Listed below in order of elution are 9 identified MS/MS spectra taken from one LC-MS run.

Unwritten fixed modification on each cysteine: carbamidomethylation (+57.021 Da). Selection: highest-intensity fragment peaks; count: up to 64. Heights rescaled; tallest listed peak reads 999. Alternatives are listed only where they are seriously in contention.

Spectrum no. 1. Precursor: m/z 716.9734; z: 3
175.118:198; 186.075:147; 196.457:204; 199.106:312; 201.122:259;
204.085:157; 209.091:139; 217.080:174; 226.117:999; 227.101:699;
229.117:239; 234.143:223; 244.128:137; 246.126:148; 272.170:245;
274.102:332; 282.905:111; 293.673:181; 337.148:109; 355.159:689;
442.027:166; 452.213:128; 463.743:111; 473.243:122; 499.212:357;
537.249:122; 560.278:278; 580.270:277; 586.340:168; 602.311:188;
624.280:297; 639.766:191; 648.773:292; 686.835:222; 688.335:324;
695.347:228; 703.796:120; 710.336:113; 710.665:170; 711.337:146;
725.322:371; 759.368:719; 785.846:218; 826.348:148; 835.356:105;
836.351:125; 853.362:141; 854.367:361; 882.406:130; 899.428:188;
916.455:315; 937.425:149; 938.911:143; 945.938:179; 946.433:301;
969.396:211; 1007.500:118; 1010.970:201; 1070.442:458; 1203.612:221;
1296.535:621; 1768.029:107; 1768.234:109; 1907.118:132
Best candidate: SGEPQPEQPETDETSSSESK, almost certain
Modified residues: none | Monoisotopic mass: 2147.8978 Da | Explained intensity: 35% | Bonds covered: 10 of 19 | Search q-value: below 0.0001 | From protein: CAAX prenyl protease (ZMPSTE24, A0A671TXU1) | Position in protein: 288-307
Peak assignments:
  234.143 y2
  274.102 b3
  337.148 internal-EPQ-H2O
  355.159 internal-EPQ
  452.213 internal-EPQP
  499.212 b5
  537.249 y5
  580.270 internal-PQPEQ
  624.280 y6
  639.766 y12-H2O^2
  648.773 y12^2
  703.796 y13-H2O^2
  725.322 y7
  835.356 b8-H2O
  853.362 b8
  854.367 y8
  969.396 y9
  1070.442 y10
  1296.535 y12

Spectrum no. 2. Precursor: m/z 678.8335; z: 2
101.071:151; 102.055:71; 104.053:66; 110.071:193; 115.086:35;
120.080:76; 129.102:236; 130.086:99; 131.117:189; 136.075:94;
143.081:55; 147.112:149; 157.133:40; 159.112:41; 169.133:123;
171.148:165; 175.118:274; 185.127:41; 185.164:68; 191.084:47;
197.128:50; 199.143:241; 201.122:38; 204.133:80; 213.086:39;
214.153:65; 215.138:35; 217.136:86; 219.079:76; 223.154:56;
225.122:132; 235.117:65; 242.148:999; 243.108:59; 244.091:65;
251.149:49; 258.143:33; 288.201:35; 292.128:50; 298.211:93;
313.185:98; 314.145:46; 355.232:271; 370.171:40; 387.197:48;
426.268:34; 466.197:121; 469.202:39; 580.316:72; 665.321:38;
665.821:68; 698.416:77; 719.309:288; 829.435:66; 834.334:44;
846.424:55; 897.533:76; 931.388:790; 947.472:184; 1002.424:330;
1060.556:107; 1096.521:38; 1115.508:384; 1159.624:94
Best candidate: IQIAPDSGGMPDR, almost certain
Modified residues: none | Monoisotopic mass: 1355.6503 Da | Explained intensity: 53% | Bonds covered: 7 of 12 | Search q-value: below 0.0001 | From protein: Far upstream element (FUSE) binding protein 1 (FUBP1, A0A671VBB2) | Position in protein: 149-161
Peak assignments:
  101.071 Q immonium
  104.053 M immonium
  157.133 internal-IA-CO
  175.118 y1
  185.127 internal-IA
  213.086 internal-PD
  214.153 a2
  225.122 b2-NH3
  242.148 b2
  313.185 internal-QIA
  355.232 b3
  370.171 y3-NH3
  387.197 y3
  426.268 b4
  466.197 y9^2
  719.309 y7
  834.334 y8
  931.388 y9
  1002.424 y10
  1115.508 y11

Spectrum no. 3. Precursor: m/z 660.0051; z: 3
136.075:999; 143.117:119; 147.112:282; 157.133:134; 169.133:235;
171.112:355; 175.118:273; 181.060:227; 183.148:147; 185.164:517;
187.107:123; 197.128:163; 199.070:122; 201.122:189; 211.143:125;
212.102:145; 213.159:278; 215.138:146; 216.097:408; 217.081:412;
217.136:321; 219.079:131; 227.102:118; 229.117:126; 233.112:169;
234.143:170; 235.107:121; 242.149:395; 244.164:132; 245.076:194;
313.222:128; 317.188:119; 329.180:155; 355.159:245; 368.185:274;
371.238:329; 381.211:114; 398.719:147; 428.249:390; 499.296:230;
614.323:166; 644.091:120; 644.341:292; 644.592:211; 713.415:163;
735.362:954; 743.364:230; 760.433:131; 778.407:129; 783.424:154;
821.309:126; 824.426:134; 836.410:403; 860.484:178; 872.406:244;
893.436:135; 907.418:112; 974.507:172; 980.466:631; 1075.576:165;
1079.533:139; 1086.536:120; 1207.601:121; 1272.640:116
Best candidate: VLSQLTQTGDVTPEQFSK, highly likely
Modified residues: none | Monoisotopic mass: 1977.0055 Da | Explained intensity: 26% | Bonds covered: 7 of 17 | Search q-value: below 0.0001 | From protein: Glucosamine 6-phosphate N-acetyltransferase (GNPNAT1, A0A671VEH9) | Position in protein: 62-79
Peak assignments:
  147.112 y1
  185.164 a2
  213.159 b2
  234.143 y2
  329.180 internal-LSQ
  355.159 internal-PEQ
  368.185 y6^2
  381.211 y3
  428.249 b4
  735.362 y6
  836.410 y7

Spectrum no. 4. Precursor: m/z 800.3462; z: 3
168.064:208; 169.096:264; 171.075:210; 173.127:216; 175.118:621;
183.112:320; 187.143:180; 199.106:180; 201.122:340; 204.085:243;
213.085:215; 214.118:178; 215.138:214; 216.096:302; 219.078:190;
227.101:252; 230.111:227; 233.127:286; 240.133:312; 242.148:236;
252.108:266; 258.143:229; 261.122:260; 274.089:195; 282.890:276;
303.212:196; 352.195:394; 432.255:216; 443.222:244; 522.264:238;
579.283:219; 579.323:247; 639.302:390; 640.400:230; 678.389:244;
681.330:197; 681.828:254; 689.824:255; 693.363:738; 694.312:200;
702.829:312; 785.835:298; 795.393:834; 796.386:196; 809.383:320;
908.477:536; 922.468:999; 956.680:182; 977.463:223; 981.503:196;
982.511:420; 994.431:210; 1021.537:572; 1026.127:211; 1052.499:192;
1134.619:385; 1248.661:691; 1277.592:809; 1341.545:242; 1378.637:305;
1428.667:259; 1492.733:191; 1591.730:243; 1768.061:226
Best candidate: CDGTCTIYGEGNYITFDEKR, highly likely
Modified residues: only the fixed ones | Monoisotopic mass: 2398.0206 Da | Explained intensity: 15% | Bonds covered: 7 of 19 | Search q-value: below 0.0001 | From protein: VWFD domain-containing protein (A0A671WTC0) | Position in protein: 820-839
Peak assignments:
  175.118 y1
  303.212 y2
  432.255 y3
  795.393 y6
  908.477 y7
  1428.667 y12
  1591.730 y13

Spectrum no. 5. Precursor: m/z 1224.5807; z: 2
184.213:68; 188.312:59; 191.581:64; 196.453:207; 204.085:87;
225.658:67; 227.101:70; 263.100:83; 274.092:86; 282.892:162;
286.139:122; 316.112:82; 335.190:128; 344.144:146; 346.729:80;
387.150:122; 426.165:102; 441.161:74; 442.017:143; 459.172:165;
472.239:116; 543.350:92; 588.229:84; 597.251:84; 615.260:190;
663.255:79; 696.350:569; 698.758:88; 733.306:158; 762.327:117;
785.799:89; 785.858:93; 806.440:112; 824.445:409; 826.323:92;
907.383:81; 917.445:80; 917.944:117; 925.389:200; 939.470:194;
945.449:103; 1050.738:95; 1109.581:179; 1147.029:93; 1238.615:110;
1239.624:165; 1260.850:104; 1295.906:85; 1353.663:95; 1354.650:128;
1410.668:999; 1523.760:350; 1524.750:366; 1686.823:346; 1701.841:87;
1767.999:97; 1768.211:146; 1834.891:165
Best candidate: GVDDLDFYIGDEAVDKPTYSTK, almost certain
Modified residues: none | Monoisotopic mass: 2447.1380 Da | Explained intensity: 60% | Bonds covered: 12 of 21 | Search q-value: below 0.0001 | From protein: Actin related protein 3 (LOC115588311, A0A671WCJ6) | Position in protein: 54-75
Peak assignments:
  263.100 internal-DF
  286.139 internal-IGD
  316.112 internal-DEA
  335.190 y3
  344.144 internal-DDL
  387.150 b4
  426.165 internal-DFY
  459.172 internal-DDLD
  597.251 b6-H2O
  615.260 b6
  696.350 y6
  762.327 b7
  806.440 y7-H2O
  824.445 y7
  907.383 b8-H2O
  917.445 y16^2
  917.944 y16^2+i
  925.389 b8
  939.470 y8
  1109.581 y10
  1238.615 y11
  1239.624 y11+i
  1353.663 y12
  1410.668 y13
  1523.760 y14
  1686.823 y15

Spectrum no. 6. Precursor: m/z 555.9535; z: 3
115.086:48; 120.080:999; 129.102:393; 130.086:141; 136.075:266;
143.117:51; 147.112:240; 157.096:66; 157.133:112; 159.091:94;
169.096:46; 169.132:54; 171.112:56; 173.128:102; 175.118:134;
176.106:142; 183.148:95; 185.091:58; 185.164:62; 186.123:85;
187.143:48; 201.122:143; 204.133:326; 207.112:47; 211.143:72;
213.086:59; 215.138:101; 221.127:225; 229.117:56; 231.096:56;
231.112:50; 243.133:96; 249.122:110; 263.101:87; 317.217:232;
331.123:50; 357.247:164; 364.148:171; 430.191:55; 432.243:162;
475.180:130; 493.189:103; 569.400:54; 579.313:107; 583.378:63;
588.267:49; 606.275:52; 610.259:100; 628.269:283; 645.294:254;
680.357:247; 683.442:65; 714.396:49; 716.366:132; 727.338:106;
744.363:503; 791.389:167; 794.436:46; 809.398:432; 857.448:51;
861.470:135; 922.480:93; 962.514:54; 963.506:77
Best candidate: KWDTNVIETFDIGK, almost certain
Modified residues: none | Monoisotopic mass: 1664.8410 Da | Explained intensity: 73% | Bonds covered: 9 of 13 | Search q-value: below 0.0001 | From protein: START domain-containing protein 10 (STARD10, A0A671VT45) | Position in protein: 143-156
Peak assignments:
  120.080 F immonium
  129.102 y1-H2O
  130.086 y1-NH3
  143.117 internal-IG-CO
  147.112 y1
  159.091 W immonium
  171.112 internal-IG
  186.123 y2-H2O
  201.122 internal-DI-CO
  204.133 y2
  213.086 internal-ET-H2O
  215.138 internal-IE-CO
  221.127 internal-TF-CO
  229.117 internal-DI
  231.096 internal-ET
  231.112 internal-TF-H2O
  243.133 internal-IE
  249.122 internal-TF
  263.101 internal-FD
  317.217 y3
  331.123 internal-DTN
  364.148 internal-TFD
  430.191 internal-DTNV
  432.243 y4
  493.189 internal-ETFD
  579.313 y5
  628.269 b5-NH3
  645.294 b5
  680.357 y6
  716.366 a6
  727.338 b6-NH3
  744.363 b6
  791.389 y7-H2O
  809.398 y7
  857.448 b7
  922.480 y8

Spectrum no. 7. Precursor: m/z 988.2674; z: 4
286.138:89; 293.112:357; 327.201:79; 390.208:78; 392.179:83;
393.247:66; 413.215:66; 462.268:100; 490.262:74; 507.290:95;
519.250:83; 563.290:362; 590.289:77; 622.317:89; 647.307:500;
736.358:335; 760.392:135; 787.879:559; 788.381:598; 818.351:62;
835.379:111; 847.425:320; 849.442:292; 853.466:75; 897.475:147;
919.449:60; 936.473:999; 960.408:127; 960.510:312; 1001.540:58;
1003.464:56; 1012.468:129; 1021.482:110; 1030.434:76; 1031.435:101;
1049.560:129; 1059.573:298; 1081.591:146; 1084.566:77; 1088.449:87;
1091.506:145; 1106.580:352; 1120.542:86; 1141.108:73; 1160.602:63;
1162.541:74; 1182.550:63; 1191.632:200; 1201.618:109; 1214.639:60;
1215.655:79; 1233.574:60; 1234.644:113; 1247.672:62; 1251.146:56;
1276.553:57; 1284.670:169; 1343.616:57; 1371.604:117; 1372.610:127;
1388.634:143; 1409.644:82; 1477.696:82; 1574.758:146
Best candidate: YEVPDVLIREPPTEPLSLLSQDENGVVLSLGAESQR, highly likely
Modified residues: none | Monoisotopic mass: 3949.0320 Da | Explained intensity: 25% | Bonds covered: 13 of 35 | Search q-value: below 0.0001 | From protein: Neutral alpha-glucosidase AB (GANAB, A0A671WPC5) | Position in protein: 106-141
Peak assignments:
  293.112 b2
  390.208 y3
  392.179 b3
  519.250 y4
  590.289 y5
  647.307 y6
  760.392 y7
  847.425 y8
  960.510 y9
  1059.573 y10
  1081.591 b19^2
  1214.639 b10
  1215.655 y12

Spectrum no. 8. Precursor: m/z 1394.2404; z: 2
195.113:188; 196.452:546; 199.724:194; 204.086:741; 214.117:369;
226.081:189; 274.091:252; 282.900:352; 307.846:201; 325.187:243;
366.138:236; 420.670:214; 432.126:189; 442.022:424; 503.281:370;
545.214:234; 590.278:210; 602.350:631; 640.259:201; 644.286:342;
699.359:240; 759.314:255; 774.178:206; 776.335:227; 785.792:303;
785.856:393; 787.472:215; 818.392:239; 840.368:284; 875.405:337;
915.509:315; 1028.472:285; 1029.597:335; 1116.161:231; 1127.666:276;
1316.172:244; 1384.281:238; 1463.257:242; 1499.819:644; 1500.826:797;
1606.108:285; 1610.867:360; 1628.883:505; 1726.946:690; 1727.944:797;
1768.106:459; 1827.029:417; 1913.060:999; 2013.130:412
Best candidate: NVSTSTDAVSVVQGSDLVIEAIVENLK, highly likely
Modified residues: none | Monoisotopic mass: 2786.4549 Da | Explained intensity: 41% | Bonds covered: 10 of 26 | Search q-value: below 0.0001 | From protein: 3-hydroxyacyl-CoA dehydrogenase (HADH, A0A671WSK9) | Position in protein: 94-120
Peak assignments:
  214.117 b2
  503.281 y4
  590.278 b6
  602.350 y5
  759.314 b8-NH3
  776.335 b8
  875.405 b9
  915.509 y8
  1127.666 y10
  1499.819 y14
  1500.826 y14+i
  1610.867 y15-NH3
  1726.946 y16
  1727.944 y16+i
  1913.060 y18

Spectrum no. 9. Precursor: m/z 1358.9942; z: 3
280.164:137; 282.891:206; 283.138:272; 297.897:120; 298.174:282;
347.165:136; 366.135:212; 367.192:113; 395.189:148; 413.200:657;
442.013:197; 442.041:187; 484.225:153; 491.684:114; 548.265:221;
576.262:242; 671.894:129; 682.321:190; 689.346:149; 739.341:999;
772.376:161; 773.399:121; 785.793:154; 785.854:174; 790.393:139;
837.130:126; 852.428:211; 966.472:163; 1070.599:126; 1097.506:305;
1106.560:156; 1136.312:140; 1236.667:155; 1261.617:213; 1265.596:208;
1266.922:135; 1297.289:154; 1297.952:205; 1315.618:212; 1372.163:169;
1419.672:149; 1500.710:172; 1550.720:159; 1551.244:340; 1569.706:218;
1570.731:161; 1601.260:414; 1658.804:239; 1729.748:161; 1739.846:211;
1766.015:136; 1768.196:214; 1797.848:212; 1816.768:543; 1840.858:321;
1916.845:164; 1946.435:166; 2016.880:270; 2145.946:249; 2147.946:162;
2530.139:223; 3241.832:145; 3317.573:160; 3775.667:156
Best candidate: NAPLSDYLTTEQLVATLVETVSCGGNMLMNIGPTHDGR, highly likely
Modified residues: only the fixed ones | Monoisotopic mass: 4073.9497 Da | Explained intensity: 49% | Bonds covered: 17 of 37 | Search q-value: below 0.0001 | From protein: Alpha-L-fucosidase (FUCA2, A0A671WFC5) | Position in protein: 299-336
Peak assignments:
  280.164 internal-PLS-H2O
  283.138 b3
  298.174 internal-PLS
  347.165 y3
  413.200 internal-PLSD
  484.225 y4
  576.262 internal-PLSDY
  682.321 y6
  689.346 internal-PLSDYL
  739.341 y7
  852.428 y8
  966.472 y9
  1097.506 y10
  1265.596 y24^2
  1297.289 y36^3
  1315.618 b12-H2O
  1550.720 y29^2
  1569.706 y15
  1601.260 y30^2
  1729.748 y16
  1816.768 y17
  2016.880 y19
  2145.946 y20
  2530.139 y24

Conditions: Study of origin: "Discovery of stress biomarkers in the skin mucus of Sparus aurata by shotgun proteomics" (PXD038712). Organism: Sparus aurata. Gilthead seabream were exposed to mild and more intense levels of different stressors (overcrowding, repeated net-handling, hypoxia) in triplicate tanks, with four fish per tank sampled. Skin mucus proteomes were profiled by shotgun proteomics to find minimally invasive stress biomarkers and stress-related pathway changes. Sample details: material: skin mucus; treatment: hypoxia. Peptides were generated by digestion with trypsin. The mass spectrometer was Q Exactive.